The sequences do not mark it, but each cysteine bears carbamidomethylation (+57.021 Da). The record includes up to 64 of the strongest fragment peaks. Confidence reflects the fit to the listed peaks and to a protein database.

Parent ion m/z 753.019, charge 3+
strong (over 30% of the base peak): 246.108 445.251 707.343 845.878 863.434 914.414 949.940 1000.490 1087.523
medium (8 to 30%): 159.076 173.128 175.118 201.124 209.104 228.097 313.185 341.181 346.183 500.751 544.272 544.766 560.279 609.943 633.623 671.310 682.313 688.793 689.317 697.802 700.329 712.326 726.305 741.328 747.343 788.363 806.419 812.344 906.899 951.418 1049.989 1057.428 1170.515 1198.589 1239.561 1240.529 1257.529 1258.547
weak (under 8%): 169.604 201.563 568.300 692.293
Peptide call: SASIAHDSCQISHGVFDVGNR
P(correct): 0.99
Could also be: none close
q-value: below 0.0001 | Species: Bacillus atrophaeus
Peak annotations: 159.076 [b2] | 173.128 [internal-SI-CO] | 175.118 [y1] | 201.124 [internal-SI] | 209.104 [internal-AH] | 228.097 [b3-H2O] | 246.108 [b3] | 341.181 [b4-H2O] | 346.183 [y3] | 445.251 [y4] | 500.751 [y9++] | 544.272 [y10++] | 560.279 [y5] | 682.313 [b7] | 688.793 [b13-H2O++] | 697.802 [b13++] | 700.329 [y19+++] | 707.343 [y6] | 747.343 [prec-NH3+++] | 788.363 [y14++] | 806.419 [y7] | 845.878 [y15++] | 863.434 [y8] | 906.899 [b17++] | 914.414 [y16++] | 949.940 [y17++] | 1000.490 [y9] | 1049.989 [y19++] | 1057.428 [b10] | 1087.523 [y10] | 1170.515 [b11] | 1240.529 [b12-NH3] | 1257.529 [b12]

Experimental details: Source organism: Bacillus atrophaeus ATCC 9372. The sample: strain: ATCC 9372; material: spores; extract: SDS-PAGE single band, trypsin digest. The enzyme used for digestion was trypsin. Instrument: Q Exactive HF.